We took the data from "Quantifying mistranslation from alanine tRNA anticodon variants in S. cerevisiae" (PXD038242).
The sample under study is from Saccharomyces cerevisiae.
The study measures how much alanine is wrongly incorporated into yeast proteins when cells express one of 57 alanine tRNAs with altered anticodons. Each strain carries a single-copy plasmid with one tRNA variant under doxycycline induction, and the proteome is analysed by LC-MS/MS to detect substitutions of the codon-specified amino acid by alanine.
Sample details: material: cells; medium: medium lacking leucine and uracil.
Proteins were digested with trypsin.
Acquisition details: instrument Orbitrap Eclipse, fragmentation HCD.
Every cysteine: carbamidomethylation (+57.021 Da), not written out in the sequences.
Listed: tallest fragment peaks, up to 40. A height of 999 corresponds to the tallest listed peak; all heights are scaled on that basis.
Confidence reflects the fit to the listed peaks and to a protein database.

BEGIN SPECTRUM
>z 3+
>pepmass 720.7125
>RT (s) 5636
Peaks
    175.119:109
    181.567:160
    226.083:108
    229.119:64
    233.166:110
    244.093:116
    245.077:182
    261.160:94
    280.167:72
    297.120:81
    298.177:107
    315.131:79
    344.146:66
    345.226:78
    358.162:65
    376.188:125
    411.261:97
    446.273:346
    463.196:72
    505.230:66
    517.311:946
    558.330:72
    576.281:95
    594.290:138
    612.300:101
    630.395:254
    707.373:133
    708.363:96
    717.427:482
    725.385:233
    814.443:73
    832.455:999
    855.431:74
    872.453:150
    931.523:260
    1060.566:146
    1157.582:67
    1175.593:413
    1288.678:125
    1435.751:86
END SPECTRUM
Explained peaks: y1+ +R = 175.119, y2+ +K(+42.01) = 345.226, y3+ +T = 446.273, y4+ +A = 517.311, y5+ +I = 630.395, y6+ +S = 717.427, y7+ +D = 832.455, y8+ +V = 931.523, y9+ +E = 1060.566, y10+ +D = 1175.593, y11+ +I = 1288.678, y12+ +F = 1435.751, b2+ +EN = 244.093, b3+ +A = 315.131, b6+ +PSI = 612.300, b7+ +I = 725.385, b8+ +F = 872.453, y7-H2O+ = 814.443, y10-H2O+ = 1157.582, b2-H2O+ = 226.083, b3-H2O+ = 297.120, b6-H2O+ = 594.290, b7-H2O+ = 707.373, b7-NH3+ = 708.363, b8-NH3+ = 855.431, int(ID) = 229.119, int(IF-CO) = 233.166, int(DE) = 245.077, int(IF) = 261.160, int(PSI-H2O) = 280.167, int(PSI) = 298.177, int(DEV) = 344.146, int(IDE) = 358.162, int(FID) = 376.188, int(PSII) = 411.261, int(FIDE) = 505.230, int(PSIIF) = 558.330
Suggested sequence: ENAPSIIFIDEVDSIATK(+42.01)R [0.99]
Calculated mass: 2159.1110 Da; Mass error: +2.2 ppm; Backbone bonds with an ion: 15 of 18; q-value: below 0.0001; Organism: Saccharomyces cerevisiae; Neutral mass: 2159.116 Da; Stretches of unproven order: E1-N2, P4-I6